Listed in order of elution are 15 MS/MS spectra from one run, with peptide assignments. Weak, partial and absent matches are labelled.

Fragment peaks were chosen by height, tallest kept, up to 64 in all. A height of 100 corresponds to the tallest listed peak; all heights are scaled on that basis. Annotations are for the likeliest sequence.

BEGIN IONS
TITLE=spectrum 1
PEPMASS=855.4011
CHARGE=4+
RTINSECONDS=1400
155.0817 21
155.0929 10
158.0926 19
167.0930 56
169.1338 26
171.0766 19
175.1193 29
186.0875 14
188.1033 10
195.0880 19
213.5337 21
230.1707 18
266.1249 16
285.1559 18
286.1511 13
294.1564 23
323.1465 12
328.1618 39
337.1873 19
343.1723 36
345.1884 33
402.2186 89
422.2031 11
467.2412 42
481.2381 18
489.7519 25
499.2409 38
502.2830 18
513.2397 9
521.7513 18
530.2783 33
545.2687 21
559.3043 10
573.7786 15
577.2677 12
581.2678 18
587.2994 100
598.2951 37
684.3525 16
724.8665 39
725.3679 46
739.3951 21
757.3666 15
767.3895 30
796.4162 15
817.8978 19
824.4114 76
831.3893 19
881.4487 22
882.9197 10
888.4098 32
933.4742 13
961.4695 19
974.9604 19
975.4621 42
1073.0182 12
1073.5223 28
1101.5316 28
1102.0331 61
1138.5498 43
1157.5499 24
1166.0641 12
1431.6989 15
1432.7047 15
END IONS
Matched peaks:
  175.12 y1
  402.22 b2
  530.28 b3
  587.30 b4
  684.35 b5
  831.39 b6
  888.41 b7
  513.24 b8++
  577.27 b9++
  1157.55 b21++
  158.09 y1-NH3
  767.39 y8-NH3
  824.41 b7-CH4SO
  961.47 b8-CH4SO
  502.28 a3
  559.30 a4
  285.16 int(VGQ)
  323.15 int(GHQ)
  230.17 cleaved tag
Match: (+229.16)-GDQGPM(+15.99)GHQGPVGQEGEPGRPGS(+79.97)PGLPGMPGR, long shot

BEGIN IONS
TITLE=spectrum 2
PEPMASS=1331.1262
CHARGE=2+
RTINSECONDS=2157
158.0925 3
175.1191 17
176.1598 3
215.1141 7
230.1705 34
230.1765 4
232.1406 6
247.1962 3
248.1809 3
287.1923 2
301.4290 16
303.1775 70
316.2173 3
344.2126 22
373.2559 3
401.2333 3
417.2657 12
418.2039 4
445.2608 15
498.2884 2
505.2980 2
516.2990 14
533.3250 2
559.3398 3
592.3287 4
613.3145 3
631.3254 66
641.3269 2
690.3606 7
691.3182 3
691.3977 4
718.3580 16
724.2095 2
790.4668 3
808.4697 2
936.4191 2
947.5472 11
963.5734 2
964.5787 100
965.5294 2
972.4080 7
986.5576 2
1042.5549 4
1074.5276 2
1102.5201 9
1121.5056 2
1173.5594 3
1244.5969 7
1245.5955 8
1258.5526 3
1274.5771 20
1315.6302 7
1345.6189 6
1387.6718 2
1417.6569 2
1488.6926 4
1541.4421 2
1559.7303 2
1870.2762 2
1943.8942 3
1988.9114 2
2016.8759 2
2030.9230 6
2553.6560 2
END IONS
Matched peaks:
  175.12 y1
  232.14 y2
  303.18 y3
  418.20 y4
  691.32 y6
  936.42 y9
  1274.58 y13
  1345.62 y14
  344.21 b1
  445.26 b2
  516.30 b3
  631.33 b4
  718.36 b5
  1102.52 b9
  1173.56 b10
  1244.60 b11
  1315.63 b12
  158.09 y1-NH3
  215.11 y2-NH3
  498.29 b3-H2O
  613.31 b4-H2O
  316.22 a1
  417.27 a2
  690.36 a5
  1074.53 a9
  230.17 cleaved tag
  1245.60 b11 isotope
Match: (+229.16)-NTADSPTGEAAAAPGPSSSAC(+57.02)LDAGR selected as M+1, near certain
Share of listed intensity explained: 62% | Protein: NHS-like protein 2 (Nhsl2, B1AXH1) | Order not fixed by the main ion series: P6-E9, P14-S17, S18-A20, C21-L22

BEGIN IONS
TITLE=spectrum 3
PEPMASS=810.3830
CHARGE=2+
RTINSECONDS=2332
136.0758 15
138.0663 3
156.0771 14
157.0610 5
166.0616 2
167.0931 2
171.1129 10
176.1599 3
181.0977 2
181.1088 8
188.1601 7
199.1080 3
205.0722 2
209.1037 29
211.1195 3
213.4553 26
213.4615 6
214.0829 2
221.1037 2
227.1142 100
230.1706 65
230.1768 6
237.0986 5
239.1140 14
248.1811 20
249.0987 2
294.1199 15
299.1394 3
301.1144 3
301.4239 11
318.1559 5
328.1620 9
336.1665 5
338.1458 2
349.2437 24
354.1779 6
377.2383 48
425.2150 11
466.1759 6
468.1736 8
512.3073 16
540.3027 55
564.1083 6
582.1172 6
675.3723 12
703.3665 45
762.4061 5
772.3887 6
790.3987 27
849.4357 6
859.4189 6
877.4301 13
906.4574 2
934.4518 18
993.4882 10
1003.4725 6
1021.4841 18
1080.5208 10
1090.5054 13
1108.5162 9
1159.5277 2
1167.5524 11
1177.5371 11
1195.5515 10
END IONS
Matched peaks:
  227.11 y2
  328.16 y3
  425.22 y4
  377.24 b1
  540.30 b2
  703.37 b3
  790.40 b4
  877.43 b5
  934.45 b6
  1021.48 b7
  1108.52 b8
  1195.55 b9
  209.10 y2-H2O
  772.39 b4-H2O
  859.42 b5-H2O
  1003.47 b7-H2O
  1090.51 b8-H2O
  1177.54 b9-H2O
  349.24 a1
  512.31 a2
  675.37 a3
  762.41 a4
  849.44 a5
  906.46 a6
  993.49 a7
  1080.52 a8
  1167.55 a9
  171.11 int(PT-CO)
  181.10 int(PT-H2O)
  199.11 int(PT)
  211.12 int(TH-CO)
  221.10 int(TH-H2O)
  239.11 int(TH)
  318.16 int(PTH-H2O)
  336.17 int(PTH)
  136.08 Y immonium
  230.17 cleaved tag
Match: (+229.16)-FYYSSGSSSPTHA, near certain
Share of listed intensity explained: 78% | Protein: Claudin-11 (Cldn11, Q60771) | Order not fixed by the main ion series: H12-A13

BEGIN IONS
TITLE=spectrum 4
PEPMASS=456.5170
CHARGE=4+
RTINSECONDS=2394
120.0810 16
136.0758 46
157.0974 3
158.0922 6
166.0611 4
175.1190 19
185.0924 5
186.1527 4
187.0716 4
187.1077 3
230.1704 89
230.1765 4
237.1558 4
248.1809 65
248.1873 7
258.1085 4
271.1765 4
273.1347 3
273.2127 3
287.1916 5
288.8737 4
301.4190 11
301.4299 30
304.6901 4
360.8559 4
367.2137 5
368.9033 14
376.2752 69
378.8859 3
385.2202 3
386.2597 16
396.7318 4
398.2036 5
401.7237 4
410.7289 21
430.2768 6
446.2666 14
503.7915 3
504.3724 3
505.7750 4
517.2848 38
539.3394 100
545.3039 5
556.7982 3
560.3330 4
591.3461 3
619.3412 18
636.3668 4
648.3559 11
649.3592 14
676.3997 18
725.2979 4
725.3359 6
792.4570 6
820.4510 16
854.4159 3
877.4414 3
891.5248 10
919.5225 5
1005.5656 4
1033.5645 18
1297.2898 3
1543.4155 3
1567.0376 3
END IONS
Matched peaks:
  376.28 y1
  539.34 y2
  676.40 y3
  237.16 b2++
  636.37 b3
  367.21 b4++
  820.45 b5
  410.73 b5++
  919.52 b6
  1033.56 b7
  517.28 b7++
  619.34 b3-NH3
  401.72 b5-H2O++
  792.46 a5
  891.52 a6
  1005.57 a7
  157.10 int(PS-CO)
  185.09 int(PS)
  187.11 int(SV)
  398.20 int(PSVN)
  136.08 Y immonium
  230.17 cleaved tag
Match: (+229.16)-RSYPSVNIHYK(+229.16) selected as M+1, near certain
Share of listed intensity explained: 59% | Protein: C-Jun-amino-terminal kinase-interacting protein 3 (Mapk8ip3, Q9ESN9) | Order not fixed by the main ion series: R1-S2

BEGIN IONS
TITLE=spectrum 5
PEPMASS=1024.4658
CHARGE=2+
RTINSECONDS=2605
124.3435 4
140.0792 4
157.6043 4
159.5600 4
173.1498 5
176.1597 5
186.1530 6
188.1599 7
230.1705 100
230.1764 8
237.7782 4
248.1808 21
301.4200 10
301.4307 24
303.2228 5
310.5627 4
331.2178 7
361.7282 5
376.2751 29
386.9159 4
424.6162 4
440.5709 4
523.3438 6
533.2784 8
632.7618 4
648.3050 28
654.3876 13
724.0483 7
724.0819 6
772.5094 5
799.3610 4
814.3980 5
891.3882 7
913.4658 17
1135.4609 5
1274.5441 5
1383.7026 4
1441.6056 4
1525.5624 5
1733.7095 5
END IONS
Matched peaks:
  376.28 y1
  523.34 y2
  654.39 y3
  913.47 y6
  331.22 b1
  533.28 b3
  648.31 b4
  891.39 b6
  1135.46 b8
  303.22 a1
  230.17 cleaved tag
Match: (+229.16)-TSDDNEEN(+0.98)GSDMFK(+229.16), very likely
Share of listed intensity explained: 56% | Order not fixed by the main ion series: S2-D3, N5-E6, E7-N8, G9-D11

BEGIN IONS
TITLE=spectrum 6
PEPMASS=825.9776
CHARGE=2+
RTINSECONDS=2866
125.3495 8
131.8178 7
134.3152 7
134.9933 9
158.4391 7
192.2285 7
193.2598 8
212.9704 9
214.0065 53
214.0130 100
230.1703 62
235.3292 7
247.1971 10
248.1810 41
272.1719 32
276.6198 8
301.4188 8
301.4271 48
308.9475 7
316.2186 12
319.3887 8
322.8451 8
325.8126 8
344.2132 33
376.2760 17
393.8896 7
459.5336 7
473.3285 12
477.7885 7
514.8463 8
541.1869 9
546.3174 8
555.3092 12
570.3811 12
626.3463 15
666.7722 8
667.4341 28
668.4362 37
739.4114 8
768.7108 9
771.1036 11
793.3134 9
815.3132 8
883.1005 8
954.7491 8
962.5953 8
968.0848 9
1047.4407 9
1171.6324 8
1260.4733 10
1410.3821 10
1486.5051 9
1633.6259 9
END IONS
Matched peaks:
  376.28 y1
  473.33 y2
  570.38 y3
  667.43 y4
  344.21 b1
  555.31 b3
  626.35 b4
  316.22 a1
  230.17 cleaved tag
  668.44 y4 isotope
Match: (+229.16)-NPNAPM(+15.99)LPPPK(+229.16) selected as M+1, very likely; (+229.16)-NPNAP(+15.99)MLPPPK(+229.16) selected as M+1, long shot
The peaks do not settle the modification site.
Share of listed intensity explained: 29% | Protein: U2 snRNP-associated SURP motif-containing protein (U2surp, Q6NV83) | Order not fixed by the main ion series: P2-N3, P5-L7

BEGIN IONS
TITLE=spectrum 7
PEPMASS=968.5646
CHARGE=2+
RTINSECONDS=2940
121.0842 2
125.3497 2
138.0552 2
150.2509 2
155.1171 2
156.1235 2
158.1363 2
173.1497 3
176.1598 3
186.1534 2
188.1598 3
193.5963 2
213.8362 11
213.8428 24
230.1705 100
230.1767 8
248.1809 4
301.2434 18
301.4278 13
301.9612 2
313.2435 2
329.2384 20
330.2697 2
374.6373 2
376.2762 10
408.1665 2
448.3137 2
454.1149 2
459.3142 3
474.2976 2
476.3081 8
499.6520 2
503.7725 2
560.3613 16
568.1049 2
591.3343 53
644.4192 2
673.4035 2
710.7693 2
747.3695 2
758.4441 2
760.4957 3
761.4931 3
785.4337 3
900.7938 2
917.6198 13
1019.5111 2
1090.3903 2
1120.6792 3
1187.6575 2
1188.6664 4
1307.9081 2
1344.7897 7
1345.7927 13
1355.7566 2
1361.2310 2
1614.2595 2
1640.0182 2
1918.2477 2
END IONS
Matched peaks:
  376.28 y1
  560.36 y3
  917.62 y4
  1344.79 y8
  329.24 b1
  476.31 b2
  591.33 b3
  301.24 a1
  448.31 a2
  785.43 int(PQSDK(+229.16))
  230.17 cleaved tag
  1345.79 y8 isotope
Match: (+229.16)-VFDPQSDK(+229.16)PSK(+229.16) selected as M+1, near certain
Share of listed intensity explained: 64% | Protein: Actin-related protein 2/3 complex subunit 3 (Arpc3, Q9JM76) | Order not fixed by the main ion series: P4-D7, P9-S10

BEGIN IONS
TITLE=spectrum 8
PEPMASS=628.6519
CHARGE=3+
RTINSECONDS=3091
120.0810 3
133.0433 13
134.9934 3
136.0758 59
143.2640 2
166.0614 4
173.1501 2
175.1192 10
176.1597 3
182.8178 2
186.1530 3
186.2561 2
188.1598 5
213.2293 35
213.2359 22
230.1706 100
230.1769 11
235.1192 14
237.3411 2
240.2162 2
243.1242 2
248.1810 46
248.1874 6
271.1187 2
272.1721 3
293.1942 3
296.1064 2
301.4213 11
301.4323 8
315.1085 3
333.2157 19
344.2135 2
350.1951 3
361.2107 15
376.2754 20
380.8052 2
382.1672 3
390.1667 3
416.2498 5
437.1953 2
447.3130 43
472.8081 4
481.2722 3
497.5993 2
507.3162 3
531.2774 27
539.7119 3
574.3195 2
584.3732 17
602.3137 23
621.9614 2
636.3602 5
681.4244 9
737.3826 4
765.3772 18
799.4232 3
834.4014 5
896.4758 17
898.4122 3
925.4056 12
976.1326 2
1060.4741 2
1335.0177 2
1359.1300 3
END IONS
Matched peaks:
  376.28 y1
  447.31 y2
  584.37 y3
  681.42 y4
  416.25 b1
  531.28 b2
  602.31 b3
  765.38 b4
  925.41 b5
  574.32 a3
  737.38 a4
  133.04 C(cam) immonium
  136.08 Y immonium
  230.17 cleaved tag
Match: (+229.16)-WDAYC(+57.02)YNPHAK(+229.16) selected as M+1, near certain
Share of listed intensity explained: 52% | Protein: Tumor necrosis factor-inducible gene 6 protein (Tnfaip6, O08859) | Order not fixed by the main ion series: Y6-N7

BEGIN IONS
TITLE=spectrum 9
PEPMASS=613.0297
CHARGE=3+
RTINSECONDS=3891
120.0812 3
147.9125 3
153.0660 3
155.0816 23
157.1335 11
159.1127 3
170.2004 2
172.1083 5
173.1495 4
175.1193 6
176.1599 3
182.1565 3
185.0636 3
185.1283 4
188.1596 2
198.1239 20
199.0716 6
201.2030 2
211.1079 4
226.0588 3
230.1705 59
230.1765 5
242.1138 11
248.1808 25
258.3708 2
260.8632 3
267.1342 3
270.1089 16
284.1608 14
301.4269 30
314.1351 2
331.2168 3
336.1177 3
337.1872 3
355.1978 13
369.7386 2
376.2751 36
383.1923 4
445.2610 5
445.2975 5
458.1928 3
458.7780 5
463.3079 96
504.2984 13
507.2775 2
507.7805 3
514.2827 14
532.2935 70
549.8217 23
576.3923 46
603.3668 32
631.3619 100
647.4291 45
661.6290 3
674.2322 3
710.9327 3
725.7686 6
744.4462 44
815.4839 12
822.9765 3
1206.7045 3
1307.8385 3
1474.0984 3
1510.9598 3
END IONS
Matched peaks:
  376.28 y1
  463.31 y2
  576.39 y3
  647.43 y4
  1206.70 y9
  331.22 b1
  445.26 b2
  532.29 b3
  631.36 b4
  744.45 b5
  815.48 b6
  445.30 y2-H2O
  514.28 b3-H2O
  504.30 a3
  603.37 a4
  157.13 int(IA-CO)
  185.13 int(IA)
  230.17 cleaved tag
Match: (+229.16)-TNSVIAM(+15.99)DLAISK(+229.16), very likely
Share of listed intensity explained: 67% | Protein: Nidogen-1 (Nid1, P10493) | Order not fixed by the main ion series: M7-L9

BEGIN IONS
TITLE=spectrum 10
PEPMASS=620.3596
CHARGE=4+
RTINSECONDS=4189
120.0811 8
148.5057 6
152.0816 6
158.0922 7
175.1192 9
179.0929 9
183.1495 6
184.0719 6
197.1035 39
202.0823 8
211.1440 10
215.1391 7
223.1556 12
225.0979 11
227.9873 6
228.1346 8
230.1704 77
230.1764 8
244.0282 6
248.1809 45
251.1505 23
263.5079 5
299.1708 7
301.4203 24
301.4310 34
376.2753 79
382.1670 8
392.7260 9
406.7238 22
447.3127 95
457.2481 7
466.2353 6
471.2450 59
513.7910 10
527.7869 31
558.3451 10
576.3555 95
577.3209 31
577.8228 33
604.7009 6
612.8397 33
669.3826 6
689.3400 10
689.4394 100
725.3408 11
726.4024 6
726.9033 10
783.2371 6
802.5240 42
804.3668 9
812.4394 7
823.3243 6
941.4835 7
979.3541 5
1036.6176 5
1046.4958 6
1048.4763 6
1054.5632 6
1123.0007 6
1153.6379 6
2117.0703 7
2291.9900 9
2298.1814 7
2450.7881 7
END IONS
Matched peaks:
  376.28 y1
  447.31 y2
  576.36 y3
  689.44 y4
  802.52 y5
  812.44 b5
  406.72 b5++
  941.48 b6
  471.25 b6++
  1054.56 b7
  527.79 b7++
  1153.64 b8
  577.32 b8++
  612.84 b9++
  669.38 b10++
  726.40 b11++
  558.35 y3-H2O
  184.07 int(NS-H2O)
  197.10 int(SH-CO)
  202.08 int(NS)
  223.16 int(HL-CO)
  225.10 int(SH)
  228.13 int(LN)
  251.15 int(HL)
  299.17 int(ALN)
  230.17 cleaved tag
  577.82 b8++ isotope
  726.90 b11++ isotope
Match: (+229.16)-RAMSHEIVALNSHLLEAK(+229.16) selected as M+1, near certain
Share of listed intensity explained: 72% | Protein: Brain-enriched guanylate kinase-associated protein (Begain, Q68EF6) | Order not fixed by the main ion series: R1-H5, S12-H13

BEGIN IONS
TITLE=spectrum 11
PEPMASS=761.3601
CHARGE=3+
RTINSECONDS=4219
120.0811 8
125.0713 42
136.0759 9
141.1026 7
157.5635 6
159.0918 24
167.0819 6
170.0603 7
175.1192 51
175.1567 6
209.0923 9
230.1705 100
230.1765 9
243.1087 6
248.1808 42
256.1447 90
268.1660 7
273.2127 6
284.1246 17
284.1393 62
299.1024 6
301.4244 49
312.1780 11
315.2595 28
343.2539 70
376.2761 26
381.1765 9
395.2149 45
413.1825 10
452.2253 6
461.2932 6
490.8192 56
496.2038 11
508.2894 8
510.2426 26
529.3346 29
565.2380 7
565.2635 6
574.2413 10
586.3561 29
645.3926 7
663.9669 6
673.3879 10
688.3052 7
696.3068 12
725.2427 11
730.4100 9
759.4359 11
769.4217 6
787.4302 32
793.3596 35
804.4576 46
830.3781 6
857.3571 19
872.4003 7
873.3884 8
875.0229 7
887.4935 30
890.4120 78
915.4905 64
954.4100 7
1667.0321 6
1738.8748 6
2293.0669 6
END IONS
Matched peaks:
  175.12 y1
  312.18 y2
  574.24 y4
  857.36 y7
  954.41 y8
  343.25 b1
  529.33 b2
  586.36 b3
  673.39 b4
  730.41 b5
  787.43 b6
  915.49 b7
  395.21 y3-CH4SO
  510.24 y4-CH4SO
  696.31 y6-CH4SO
  793.36 y7-CH4SO
  890.41 y8-CH4SO
  769.42 b6-H2O
  315.26 a1
  645.39 a4
  759.44 a6
  887.49 a7
  243.11 int(GGQ)
  284.12 int(PAD)
  381.18 int(PPAD)
  413.18 int(PWE)
  496.20 int(PPADD)
  159.09 W immonium
  230.17 cleaved tag
Match: (+229.16)-LWGSGGQPWEPPADDM(+15.99)HR selected as M+1, near certain
Share of listed intensity explained: 57% | Protein: Spermatogenesis-associated protein 2-like protein (Spata2l, Q8BNN1) | Order not fixed by the main ion series: P8-E10, P12-D14, D15-M16

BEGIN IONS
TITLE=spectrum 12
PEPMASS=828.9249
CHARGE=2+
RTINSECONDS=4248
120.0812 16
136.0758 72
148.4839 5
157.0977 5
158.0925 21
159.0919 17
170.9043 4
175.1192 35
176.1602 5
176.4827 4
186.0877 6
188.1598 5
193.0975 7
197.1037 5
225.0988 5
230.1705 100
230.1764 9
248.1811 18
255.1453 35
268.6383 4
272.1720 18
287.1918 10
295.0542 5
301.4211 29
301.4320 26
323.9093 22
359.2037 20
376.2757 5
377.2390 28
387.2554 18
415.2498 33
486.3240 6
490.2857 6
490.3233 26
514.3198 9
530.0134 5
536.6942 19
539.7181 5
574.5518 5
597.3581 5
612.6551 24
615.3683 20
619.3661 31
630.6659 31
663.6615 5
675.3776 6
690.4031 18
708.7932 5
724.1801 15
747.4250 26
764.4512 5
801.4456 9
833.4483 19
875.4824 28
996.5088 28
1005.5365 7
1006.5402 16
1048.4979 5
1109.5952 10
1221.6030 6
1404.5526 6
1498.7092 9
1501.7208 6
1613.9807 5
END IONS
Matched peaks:
  175.12 y1
  272.17 y2
  359.20 y3
  287.19 b1
  415.25 b2
  514.32 b3
  615.37 b4
  801.45 b5
  1005.54 b7
  158.09 y1-NH3
  255.15 y2-NH3
  597.36 b4-H2O
  387.26 a2
  486.32 a3
  120.08 F immonium
  136.08 Y immonium
  159.09 W immonium
  230.17 cleaved tag
  1006.54 b7 isotope
Match: (+229.16)-GQVTWFGYESPR selected as M+1, near certain
Share of listed intensity explained: 46% | Protein: RUN domain-containing protein 3B (Rundc3b, Q6PDC0) | Order not fixed by the main ion series: F6-G7, Y8-E9

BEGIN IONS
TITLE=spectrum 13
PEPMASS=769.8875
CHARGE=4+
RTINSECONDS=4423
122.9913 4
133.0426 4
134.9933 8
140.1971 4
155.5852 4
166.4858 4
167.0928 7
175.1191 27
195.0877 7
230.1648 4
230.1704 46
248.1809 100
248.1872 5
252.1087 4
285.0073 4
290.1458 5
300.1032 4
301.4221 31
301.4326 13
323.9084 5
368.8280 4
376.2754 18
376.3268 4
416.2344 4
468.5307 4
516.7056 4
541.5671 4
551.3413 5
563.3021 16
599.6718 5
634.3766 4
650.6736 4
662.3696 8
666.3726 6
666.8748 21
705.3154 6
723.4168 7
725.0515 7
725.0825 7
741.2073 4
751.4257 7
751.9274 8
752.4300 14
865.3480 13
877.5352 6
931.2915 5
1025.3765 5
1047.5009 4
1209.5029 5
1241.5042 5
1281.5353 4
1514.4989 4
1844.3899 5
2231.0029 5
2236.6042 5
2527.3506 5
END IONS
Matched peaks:
  175.12 y1
  290.15 y2
  705.32 y6
  865.35 y7
  1025.38 y8
  1209.50 y10
  666.37 b8++
  751.43 b10++
  133.04 C(cam) immonium
  230.17 cleaved tag
  666.87 b8++ isotope
  751.93 b10++ isotope
  752.43 b10++ 2nd isotope
Match: (+229.16)-SESK(+229.16)PIC(+57.02)AIGHGVAALC(+57.02)C(+57.02)ATNEDR selected as M+2, very likely
Share of listed intensity explained: 31% | Protein: Glutamine amidotransferase-like class 1 domain-containing protein 1 (Gatd1, Q8BFQ8) | Order not fixed by the main ion series: S1-A8, I9-G10, H11-A14, A15-L16, A19-E22

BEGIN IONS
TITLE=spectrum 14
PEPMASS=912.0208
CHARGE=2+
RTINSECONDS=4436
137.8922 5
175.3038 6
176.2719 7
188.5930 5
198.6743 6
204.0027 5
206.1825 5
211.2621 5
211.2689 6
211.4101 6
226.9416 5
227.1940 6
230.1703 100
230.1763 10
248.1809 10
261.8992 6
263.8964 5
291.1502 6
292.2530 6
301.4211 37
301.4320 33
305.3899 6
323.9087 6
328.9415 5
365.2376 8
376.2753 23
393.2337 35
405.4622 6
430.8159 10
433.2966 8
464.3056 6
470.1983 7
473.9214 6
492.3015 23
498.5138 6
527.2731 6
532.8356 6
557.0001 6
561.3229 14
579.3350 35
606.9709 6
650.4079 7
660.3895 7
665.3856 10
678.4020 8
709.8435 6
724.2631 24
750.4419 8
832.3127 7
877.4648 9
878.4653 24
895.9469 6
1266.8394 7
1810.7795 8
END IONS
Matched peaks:
  376.28 y1
  433.30 y2
  665.39 y4
  877.46 y6
  393.23 b1
  492.30 b2
  579.34 b3
  678.40 b4
  561.32 b3-H2O
  660.39 b4-H2O
  365.24 a1
  464.31 a2
  650.41 a4
  230.17 cleaved tag
  878.47 y6 isotope
Match: (+229.16)-YVSVAPVPDTMGK(+229.16) selected as M+1, near certain
Share of listed intensity explained: 49% | Protein: Telomerase-binding protein EST1A (Smg6, P61406) | Order not fixed by the main ion series: A5-V7, P8-D9, T10-M11

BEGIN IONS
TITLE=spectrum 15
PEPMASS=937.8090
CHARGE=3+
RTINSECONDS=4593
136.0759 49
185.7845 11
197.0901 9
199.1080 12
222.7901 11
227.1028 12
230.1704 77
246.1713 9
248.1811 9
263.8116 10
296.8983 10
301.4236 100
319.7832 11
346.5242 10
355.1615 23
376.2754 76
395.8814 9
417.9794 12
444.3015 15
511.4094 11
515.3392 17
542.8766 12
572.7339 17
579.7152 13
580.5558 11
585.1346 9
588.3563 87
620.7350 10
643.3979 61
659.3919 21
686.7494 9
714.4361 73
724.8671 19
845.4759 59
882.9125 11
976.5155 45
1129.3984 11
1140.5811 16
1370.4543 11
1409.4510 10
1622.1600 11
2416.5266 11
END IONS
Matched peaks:
  376.28 y1
  588.36 y3
  659.39 y4
  444.30 b2
  515.34 b3
  643.40 b4
  714.44 b5
  845.48 b6
  976.52 b7
  199.11 int(PE-CO)
  227.10 int(PE)
  355.16 int(PEQ)
  136.08 Y immonium
  230.17 cleaved tag
Match: (+229.16)-TLAQAMMYTQHPEQYEAPDK(+229.16) selected as M+1, very likely
Share of listed intensity explained: 61% | Protein: Transportin-2 (Tnpo2, Q99LG2) | Order not fixed by the main ion series: T1-L2, Y8-E16, P18-D19

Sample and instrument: The biological material was derived from Mus musculus. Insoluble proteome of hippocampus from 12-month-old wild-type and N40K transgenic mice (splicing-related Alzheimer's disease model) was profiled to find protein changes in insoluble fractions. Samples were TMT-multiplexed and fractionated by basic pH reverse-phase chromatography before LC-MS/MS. The sample was digested using trypsin. Fragmentation: HCD; instrument: Q Exactive HF.